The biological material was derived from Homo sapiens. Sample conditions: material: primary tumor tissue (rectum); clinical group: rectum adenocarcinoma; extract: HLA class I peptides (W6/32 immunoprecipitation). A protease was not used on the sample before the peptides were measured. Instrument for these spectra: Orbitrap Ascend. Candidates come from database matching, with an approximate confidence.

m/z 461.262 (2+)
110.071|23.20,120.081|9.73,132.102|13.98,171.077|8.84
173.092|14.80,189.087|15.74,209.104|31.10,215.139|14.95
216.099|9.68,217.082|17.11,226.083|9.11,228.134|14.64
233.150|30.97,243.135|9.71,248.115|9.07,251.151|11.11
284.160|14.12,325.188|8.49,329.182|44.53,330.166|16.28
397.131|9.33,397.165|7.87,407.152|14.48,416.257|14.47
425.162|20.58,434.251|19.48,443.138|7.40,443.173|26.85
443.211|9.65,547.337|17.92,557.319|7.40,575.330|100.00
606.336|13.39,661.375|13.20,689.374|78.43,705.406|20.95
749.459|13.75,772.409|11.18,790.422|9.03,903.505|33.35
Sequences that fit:
1) HAGPVINTL, very high, 99%
Molecular formula: C41H68N12O12 | Monoisotopic mass: 920.5080 Da | Backbone bonds with an ion: 4 of 8 | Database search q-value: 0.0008 | Protein match: CREB-binding protein (CREBBP, Q92793) | Position in protein: 1638-1646 | Protein's organism: Homo sapiens
Ion assignments:
110.071|23.20 "imm(H)",120.081|9.73 "?",132.102|13.98 "y1",171.077|8.84 "?"
173.092|14.80 "?",189.087|15.74 "?",209.104|31.10 "b2",215.139|14.95 "y2-H2O"
216.099|9.68 "internal NT",217.082|17.11 "?",226.083|9.11 "?",228.134|14.64 "internal IN"
233.150|30.97 "y2",243.135|9.71 "?",248.115|9.07 "b3-H2O",251.151|11.11 "?"
284.160|14.12 "?",325.188|8.49 "internal AGPV",329.182|44.53 "y3-H2O",330.166|16.28 "y3-NH3"
397.131|9.33 "?",397.165|7.87 "?",407.152|14.48 "?",416.257|14.47 "?"
425.162|20.58 "?",434.251|19.48 "?",443.138|7.40 "?",443.173|26.85 "?"
443.211|9.65 "?",547.337|17.92 "a6",557.319|7.40 "b6-H2O",575.330|100.00 "b6"
606.336|13.39 "?",661.375|13.20 "a7",689.374|78.43 "b7",705.406|20.95 "?"
749.459|13.75 "?",772.409|11.18 "b8-H2O",790.422|9.03 "b8",903.505|33.35 "?"